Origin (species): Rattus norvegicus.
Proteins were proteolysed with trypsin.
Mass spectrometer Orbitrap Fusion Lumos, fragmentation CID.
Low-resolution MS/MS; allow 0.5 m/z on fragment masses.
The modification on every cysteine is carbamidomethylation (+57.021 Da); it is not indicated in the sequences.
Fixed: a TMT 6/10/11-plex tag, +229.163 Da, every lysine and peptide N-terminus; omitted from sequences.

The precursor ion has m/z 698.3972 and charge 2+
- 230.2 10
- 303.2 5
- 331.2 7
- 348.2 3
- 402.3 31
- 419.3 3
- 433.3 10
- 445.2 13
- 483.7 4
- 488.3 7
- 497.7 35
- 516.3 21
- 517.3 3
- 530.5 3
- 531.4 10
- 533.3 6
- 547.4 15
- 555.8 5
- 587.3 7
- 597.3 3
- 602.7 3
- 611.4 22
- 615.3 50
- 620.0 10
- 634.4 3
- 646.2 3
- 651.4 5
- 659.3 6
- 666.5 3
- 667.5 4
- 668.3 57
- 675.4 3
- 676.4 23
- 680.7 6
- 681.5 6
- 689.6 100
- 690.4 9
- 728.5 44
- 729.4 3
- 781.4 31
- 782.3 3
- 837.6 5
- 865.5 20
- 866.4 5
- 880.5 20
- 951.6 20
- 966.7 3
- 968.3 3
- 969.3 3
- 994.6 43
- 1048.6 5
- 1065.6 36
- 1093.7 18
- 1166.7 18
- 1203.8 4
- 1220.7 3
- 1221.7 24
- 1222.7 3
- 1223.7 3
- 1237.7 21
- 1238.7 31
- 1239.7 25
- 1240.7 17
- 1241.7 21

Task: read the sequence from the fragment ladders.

Precursor m/z = 698.3972, charge = 2+, neutral mass = 1394.780 Da.

Start at 19.018 (water plus a proton) and follow the y series from the C-terminus:
y? 402.3: +383.3 = a gap, left open
y? 531.4: +129.1 = E
y? 668.3: +136.9 = H
y? 781.4: +113.1 = L/I
y? 880.5: +99.1 = V
y? 951.6: +71.1 = A
y? 1065.6: +114.0 = N
From the last y ion to the intact peptide (MH+): 330.2 = T with the terminal +229.16

Stepping through the b ions from the N-terminus, beginning from a proton (1.007):
b1 331.2: +330.2 = T with the terminal +229.16
b2 445.2: +114.0 = N
b3 516.3: +71.1 = A
b4 615.3: +99.0 = V
b5 728.5: +113.2 = L/I
b6 865.5: +137.0 = H
b7 994.6: +129.1 = E
b8 1093.7: +99.1 = V
b9 1221.7: +128.0 = Q
Difference between MH+ less water and the last b ion: 156.1 = R

Match = TNAVIHEVQR, mass (calc.) = 1394.783 Da. Telling L from I takes more than these masses.

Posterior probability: 99%
Assigned peaks: 689.6 precursor-18^2, 668.3 y5, 615.3 b4, 728.5 b5, 994.6 b7, 1065.6 y9, 497.7 b7^2, 402.3 y3, 781.4 y6, 1221.7 b9, 611.4 b9^2, 516.3 b3, 880.5 y7, 951.6 y8, 865.5 b6, 1093.7 b8, 547.4 b8^2, 445.2 b2, 531.4 y4, 433.3 b6^2, 488.3 a3, 331.2 b1, 587.3 a4, 533.3 y9^2, 837.6 a6, 1048.6 y9-17, 651.4 y5-17, 866.4 b6 13C, 1203.8 b9-18, 729.4 b5 13C, 1222.7 b9 13C, 517.3 b3 13C, 782.3 y6 13C